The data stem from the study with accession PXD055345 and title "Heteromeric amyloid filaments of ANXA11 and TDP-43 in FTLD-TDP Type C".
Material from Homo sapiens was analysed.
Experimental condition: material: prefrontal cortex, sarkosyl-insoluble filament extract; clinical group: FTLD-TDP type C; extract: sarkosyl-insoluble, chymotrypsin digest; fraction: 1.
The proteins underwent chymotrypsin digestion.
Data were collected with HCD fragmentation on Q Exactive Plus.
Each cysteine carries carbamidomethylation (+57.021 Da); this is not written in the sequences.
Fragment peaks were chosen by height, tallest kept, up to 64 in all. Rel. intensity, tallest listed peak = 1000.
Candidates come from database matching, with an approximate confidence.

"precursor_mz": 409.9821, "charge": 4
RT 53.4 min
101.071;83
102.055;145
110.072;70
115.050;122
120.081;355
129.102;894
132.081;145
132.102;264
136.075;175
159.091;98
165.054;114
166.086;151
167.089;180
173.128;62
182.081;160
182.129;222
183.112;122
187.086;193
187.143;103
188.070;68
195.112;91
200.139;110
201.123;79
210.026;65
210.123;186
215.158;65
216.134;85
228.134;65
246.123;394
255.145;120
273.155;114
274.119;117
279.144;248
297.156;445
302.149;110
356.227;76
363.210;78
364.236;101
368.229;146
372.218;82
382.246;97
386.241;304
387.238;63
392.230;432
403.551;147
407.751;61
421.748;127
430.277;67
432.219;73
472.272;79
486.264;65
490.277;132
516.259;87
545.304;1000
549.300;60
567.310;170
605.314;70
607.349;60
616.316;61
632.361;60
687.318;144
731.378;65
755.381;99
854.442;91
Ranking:
1. KNICKVVEVGSKIY 90%
Mods: only the fixed ones
Chemical formula: C73H125N19O21S
Calculated monoisotopic mass: 1635.9018 Da
Precursor mass error: -1.5 ppm
Bond coverage: 7 of 13
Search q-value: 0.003
Neutral mass: 1635.899 Da
Annotated peaks: E immonium at 102.055, Y immonium at 136.075, y1 at 182.081, b3 at 356.227, b6-H2O++ at 363.210, b6++ at 372.218, b7++ at 421.748, b8++ at 486.264, b4 at 516.259, y5-H2O at 549.300, y5 at 567.310